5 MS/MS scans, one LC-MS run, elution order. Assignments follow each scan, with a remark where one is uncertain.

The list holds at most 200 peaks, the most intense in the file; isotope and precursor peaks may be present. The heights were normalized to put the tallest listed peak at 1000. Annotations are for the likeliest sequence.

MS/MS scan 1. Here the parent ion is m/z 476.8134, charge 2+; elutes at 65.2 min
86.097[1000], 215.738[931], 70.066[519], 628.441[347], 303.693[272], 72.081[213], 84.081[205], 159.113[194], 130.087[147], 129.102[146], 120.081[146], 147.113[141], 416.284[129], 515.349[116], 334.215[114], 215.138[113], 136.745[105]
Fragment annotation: 147.113 -> y1 +K; 416.284 -> y4 +GVL; 515.349 -> y5 +V; 628.441 -> y6 +L; 129.102 -> y1-H2O; 130.087 -> y1-NH3; 70.066 -> immonium P; 72.081 -> immonium V; 84.081 -> immonium K-NH3; 86.097 -> immonium L/I
First choice: NPLLVGVLK
P(correct): 0.99
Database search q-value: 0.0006
Protein: Hypoxanthine-guanine phosphoribosyltransferase (hpt, Q8DWM8)
Position in protein: 35-43

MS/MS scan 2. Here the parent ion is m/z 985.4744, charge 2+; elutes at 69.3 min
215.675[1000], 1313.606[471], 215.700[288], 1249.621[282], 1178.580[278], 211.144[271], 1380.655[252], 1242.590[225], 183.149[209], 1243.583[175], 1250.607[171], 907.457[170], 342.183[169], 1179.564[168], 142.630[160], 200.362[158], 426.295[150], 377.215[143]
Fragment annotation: 377.215 -> y3 +TTR; 907.457 -> y8; 1242.590 -> y11 +STM[Oxidation]; 1313.606 -> y12 +A; 1178.580 -> y11-CH4SO; 1249.621 -> y12-CH4SO; 1380.655 -> y13-CH4SO; 342.183 -> internal-PIM; 1243.583 -> y11 13C
First choice: VTDPIMASTM[Oxidation]GC[Carbamidomethyl]TLVTTR
P(correct): 0.60

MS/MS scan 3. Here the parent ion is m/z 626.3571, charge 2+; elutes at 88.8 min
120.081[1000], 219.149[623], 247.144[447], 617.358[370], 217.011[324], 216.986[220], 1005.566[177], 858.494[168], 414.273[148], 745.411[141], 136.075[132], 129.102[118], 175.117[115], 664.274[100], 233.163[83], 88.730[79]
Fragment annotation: 617.358 -> y6; 745.411 -> y7 +Q; 858.494 -> y8 +L; 1005.566 -> y9 +F; 247.144 -> b2 +VF; 129.102 -> y1-H2O; 219.149 -> a2; 120.081 -> immonium F
First choice: VFFLQALNATK
P(correct): 0.90
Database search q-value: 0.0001
Protein: Beta sliding clamp (dnaN, A0AAX1K1D9)
Position in protein: 9-19

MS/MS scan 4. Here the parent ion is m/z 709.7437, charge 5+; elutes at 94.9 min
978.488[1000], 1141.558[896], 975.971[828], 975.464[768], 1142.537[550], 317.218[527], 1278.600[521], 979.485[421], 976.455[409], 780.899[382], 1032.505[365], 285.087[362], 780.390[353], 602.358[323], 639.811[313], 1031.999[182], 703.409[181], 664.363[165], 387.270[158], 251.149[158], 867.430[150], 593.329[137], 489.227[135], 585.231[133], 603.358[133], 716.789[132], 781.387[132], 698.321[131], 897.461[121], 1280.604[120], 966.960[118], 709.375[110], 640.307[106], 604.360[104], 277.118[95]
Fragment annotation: 317.218 -> y3 +GLK; 593.329 -> y5 +FE; 664.363 -> y6 +A; 978.488 -> y9 +GQE; 1141.558 -> y10 +Y; 1278.600 -> y11 +H; 639.811 -> y11 2+; 780.390 -> y14 2+ +PAL; 867.430 -> y16 2+ +SS; 975.464 -> y18 2+ +SE; 1031.999 -> y19 2+ +I; 966.960 -> y18-NH3 2+; 585.231 -> b5-NH3; 698.321 -> b6-NH3; 251.149 -> internal-LH; 277.118 -> internal-FE; 780.899 -> y14 2+ 13C; 975.971 -> y18 2+ 13C; 979.485 -> y9 13C; 1032.505 -> y19 2+ 13C
First choice: WDDGKLTEDATLHISESSPALHYGQEAFEGLK
P(correct): 0.90
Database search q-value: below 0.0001
Protein: Branched-chain-amino-acid aminotransferase (IGS65_002285, A0AAX1K3V3)
Position in protein: 30-61

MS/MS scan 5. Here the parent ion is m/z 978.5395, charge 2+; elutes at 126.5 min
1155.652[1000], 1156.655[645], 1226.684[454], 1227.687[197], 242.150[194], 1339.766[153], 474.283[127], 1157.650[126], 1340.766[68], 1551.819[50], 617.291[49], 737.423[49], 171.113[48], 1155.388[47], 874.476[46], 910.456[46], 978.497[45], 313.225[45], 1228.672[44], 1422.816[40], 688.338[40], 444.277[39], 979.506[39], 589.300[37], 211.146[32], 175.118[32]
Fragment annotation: 175.118 -> y1 +R; 474.283 -> y3 +LW; 589.300 -> y4 +D; 874.476 -> y7 +LTA; 1155.652 -> y10 +PAL; 1226.684 -> y11 +A; 1339.766 -> y12 +L; 171.113 -> b2 +IG; 242.150 -> b3 +A; 617.291 -> b6 +VEM[Oxidation]; 1156.655 -> y10 13C; 1157.650 -> y10 13C2; 1227.687 -> y11 13C; 1340.766 -> y12 13C
First choice: IGAVEM[Oxidation]LAPALLTADLWR
P(correct): 0.99
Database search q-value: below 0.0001
Protein: Proline--tRNA ligase (proS, Q8DSJ9)
Position in protein: 64-81

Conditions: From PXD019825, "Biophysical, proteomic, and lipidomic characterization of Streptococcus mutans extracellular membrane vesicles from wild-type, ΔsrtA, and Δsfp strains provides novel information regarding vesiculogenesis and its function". Organism: Streptococcus mutans serotype C. Experimental condition: material: cytoplasmic membrane; medium: Terleckyj defined medium; genotype: sfp deletion. Digest: trypsin. Run on Q Exactive HF.